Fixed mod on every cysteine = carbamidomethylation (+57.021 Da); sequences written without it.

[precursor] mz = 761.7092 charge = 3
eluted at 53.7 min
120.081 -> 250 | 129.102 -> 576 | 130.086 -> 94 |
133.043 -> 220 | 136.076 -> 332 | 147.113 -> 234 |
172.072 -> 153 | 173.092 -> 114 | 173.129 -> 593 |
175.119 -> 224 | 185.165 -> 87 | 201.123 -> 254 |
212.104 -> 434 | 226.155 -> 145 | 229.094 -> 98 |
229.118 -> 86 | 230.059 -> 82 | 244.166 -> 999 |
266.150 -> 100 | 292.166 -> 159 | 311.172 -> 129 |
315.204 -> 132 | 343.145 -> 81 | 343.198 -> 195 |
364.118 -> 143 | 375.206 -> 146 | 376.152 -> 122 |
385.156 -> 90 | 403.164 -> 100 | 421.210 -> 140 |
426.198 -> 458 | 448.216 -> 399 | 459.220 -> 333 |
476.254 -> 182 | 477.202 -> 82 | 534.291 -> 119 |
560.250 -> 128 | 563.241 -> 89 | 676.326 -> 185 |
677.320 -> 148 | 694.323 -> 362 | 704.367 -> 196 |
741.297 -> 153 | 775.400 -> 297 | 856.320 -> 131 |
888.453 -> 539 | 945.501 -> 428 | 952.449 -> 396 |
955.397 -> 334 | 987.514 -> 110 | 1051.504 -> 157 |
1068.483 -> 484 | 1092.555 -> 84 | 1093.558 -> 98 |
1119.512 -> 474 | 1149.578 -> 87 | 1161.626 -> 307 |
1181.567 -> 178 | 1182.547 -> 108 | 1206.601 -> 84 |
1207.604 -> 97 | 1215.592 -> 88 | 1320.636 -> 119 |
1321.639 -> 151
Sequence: YKELCPNVDLVTM[Oxidation]DITMPK, firm
Theoretical neutral mass: 2282.0997 Da; Intensity explained: 53%; Backbone bonds with an ion: 13 of 18; Neutral mass: 2282.106 Da; Order not fixed by the main ion series: Y1-K2, P6-D9, D14-I15
Peak annotations:
* 244.166 = y2
* 129.102 = y1-18
* 888.453 = y8-64
* 1119.512 = b9
* 426.198 = y7(2+)
* 952.449 = y8
* 694.323 = b5
* 459.220 = y4-17
* 136.076 = imm(Y)
* 147.113 = y1
* 133.043 = imm(C(cam))
* 704.367 = y6
* 676.326 = b5-18
* 476.254 = y4
* 292.166 = b2
* 1051.504 = y9
* 375.206 = y3
* 226.155 = y2-18
* 364.118 = internal TM[Oxidation]D
* 421.210 = b3
* 311.172 = internal PNV
* 560.250 = b9(2+)
* 376.152 = internal M[Oxidation]DI
* 534.291 = b4
* 987.514 = y9-64
* 403.164 = internal ELC
* 130.086 = y1-17
* 385.156 = internal ELC-18
* 1215.592 = b10-17
* 477.202 = internal TM[Oxidation]DI
Probable second peptide in the scan: SINGGFGLVLDGSER (2+, m/z 760.89): y1 175.119, b2 201.123, y4 448.216, y5 563.241, y7 775.400, y9 945.501

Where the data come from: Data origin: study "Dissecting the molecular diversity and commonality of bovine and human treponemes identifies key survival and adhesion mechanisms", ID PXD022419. Conditions of this sample: organism: Treponema pedis; material: cell pellet. The peptides result from digestion with trypsin. Mass spectrometer: Q Exactive.